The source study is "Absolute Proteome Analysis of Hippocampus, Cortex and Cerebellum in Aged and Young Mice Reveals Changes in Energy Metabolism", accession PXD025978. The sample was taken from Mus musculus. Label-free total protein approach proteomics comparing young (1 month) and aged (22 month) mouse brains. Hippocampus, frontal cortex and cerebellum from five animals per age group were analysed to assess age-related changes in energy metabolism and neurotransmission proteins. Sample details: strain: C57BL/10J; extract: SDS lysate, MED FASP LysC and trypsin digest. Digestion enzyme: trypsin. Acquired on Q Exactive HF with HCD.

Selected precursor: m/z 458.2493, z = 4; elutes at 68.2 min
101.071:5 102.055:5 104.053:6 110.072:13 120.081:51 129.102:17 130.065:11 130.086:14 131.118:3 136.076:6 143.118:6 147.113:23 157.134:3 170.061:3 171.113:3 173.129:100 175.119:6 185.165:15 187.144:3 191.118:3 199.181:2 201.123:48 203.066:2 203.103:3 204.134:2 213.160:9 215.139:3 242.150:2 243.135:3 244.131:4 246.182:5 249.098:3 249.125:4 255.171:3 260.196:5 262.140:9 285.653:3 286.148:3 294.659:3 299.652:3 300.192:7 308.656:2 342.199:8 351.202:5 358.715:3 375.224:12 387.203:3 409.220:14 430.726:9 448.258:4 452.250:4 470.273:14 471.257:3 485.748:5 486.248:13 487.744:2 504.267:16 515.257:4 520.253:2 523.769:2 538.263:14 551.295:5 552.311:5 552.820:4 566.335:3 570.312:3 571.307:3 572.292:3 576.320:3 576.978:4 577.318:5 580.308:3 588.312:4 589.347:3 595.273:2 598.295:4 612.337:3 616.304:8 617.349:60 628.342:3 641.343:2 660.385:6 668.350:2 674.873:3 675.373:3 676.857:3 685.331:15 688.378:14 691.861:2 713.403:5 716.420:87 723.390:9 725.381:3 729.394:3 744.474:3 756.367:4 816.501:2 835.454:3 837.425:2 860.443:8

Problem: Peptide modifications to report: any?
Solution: No reportable modification.

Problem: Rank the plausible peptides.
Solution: TERQTLIQHFQAMVK
ID confidence: 0.99
Lower-ranked matches: nothing close

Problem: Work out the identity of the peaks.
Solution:
immonium Q	101.07
immonium E	102.06
immonium M	104.05
immonium H	110.07
immonium F	120.08
y1-H2O	129.10
y1-NH3	130.09
y1	147.11
a2	203.10
y2	246.18
b4-H2O²⁺	249.13
b5-H2O²⁺	299.65
b5²⁺	308.66
b3	387.20
y7²⁺	430.73
y4	448.26
y8-NH3²⁺	486.25
b4	515.26
y9²⁺	551.30
y5	576.32
y14³⁺	576.98
y14³⁺ iso1	577.32
a5	588.31
b5-H2O	598.30
b5	616.30
b11²⁺	691.86
y6	723.39
b6	729.39
y7	860.44
Probably co-isolated: RIAEFAFEYAR, charge 3, m/z 458.24; its peaks: y1 175.12, y3 409.22, b4 470.27, y4 538.26, y5 685.33, b6 688.38, y6 756.37